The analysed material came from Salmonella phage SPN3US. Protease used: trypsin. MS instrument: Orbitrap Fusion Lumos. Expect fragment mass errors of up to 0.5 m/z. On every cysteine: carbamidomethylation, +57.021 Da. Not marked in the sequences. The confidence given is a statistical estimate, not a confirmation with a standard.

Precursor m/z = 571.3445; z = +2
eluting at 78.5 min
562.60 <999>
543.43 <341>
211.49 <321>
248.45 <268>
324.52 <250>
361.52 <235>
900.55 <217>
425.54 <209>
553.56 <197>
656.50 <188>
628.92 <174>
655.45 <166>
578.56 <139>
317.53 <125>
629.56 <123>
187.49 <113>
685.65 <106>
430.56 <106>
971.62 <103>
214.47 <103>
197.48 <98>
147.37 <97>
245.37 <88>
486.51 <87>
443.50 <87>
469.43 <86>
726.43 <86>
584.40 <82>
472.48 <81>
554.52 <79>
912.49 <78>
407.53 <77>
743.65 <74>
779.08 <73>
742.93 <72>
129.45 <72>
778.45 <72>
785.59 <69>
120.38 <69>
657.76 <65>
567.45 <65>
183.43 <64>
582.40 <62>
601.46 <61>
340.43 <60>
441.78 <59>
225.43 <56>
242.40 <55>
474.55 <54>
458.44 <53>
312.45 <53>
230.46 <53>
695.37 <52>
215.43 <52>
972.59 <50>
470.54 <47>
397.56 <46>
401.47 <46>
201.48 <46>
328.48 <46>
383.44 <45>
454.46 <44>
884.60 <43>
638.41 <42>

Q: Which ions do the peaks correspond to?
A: {"y(1)-H2O": 129.45, "y(1)": 147.37, "a(2)": 214.47, "b(2)-NH3": 225.43, "y(3)": 317.53, "b(3)-NH3": 340.43, "y(4)": 430.56, "a(4)": 458.44, "b(4)-NH3": 469.43, "b(4)": 486.51, "y(5)": 543.43, "prec-H2O^2": 562.60, "b(5)-NH3": 582.40, "y(6)": 656.50, "y(7)": 785.59, "y(8)": 900.55}

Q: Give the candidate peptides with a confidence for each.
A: QLDEILLGLK (confidence 0.99)

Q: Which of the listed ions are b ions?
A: b4.

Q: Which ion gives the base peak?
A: m/z 562.60 represents prec-H2O^2, namely the whole peptide after loss of water.